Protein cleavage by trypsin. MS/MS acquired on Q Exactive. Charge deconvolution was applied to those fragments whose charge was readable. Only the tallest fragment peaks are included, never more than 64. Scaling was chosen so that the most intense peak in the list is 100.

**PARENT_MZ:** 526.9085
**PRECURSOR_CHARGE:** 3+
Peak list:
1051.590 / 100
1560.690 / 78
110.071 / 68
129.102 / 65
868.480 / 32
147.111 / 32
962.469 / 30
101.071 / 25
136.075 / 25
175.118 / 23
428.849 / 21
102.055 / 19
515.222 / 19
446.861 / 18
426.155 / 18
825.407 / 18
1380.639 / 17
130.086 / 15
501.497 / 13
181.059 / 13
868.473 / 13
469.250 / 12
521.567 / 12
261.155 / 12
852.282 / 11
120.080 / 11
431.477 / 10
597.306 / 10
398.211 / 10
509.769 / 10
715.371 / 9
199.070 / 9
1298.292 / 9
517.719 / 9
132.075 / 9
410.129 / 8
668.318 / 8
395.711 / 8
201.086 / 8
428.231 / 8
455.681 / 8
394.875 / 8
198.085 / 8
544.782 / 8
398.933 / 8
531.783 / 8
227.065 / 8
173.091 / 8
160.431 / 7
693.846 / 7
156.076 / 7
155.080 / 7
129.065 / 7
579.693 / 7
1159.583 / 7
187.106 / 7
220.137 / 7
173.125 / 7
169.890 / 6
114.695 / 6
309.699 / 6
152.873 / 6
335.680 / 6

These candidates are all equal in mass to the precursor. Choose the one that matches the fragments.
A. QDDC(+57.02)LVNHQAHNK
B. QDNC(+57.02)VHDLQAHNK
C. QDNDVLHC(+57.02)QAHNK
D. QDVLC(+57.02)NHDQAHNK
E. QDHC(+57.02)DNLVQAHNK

B, that is, QDNC(+57.02)VHDLQAHNK.

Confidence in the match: near certain
Peak labels: 110.071 is imm. H; 129.102 is y1-H2O; 147.111 is y1; 962.469 is y8; 101.071 is a1; 426.155 is b7-H2O²⁺; 825.407 is y7; 130.086 is y1-NH3; 469.250 is y4; 261.155 is y2; 852.282 is b7-NH3; 597.306 is y5; 398.211 is y3; 668.318 is y11²⁺; 227.065 is b2-NH3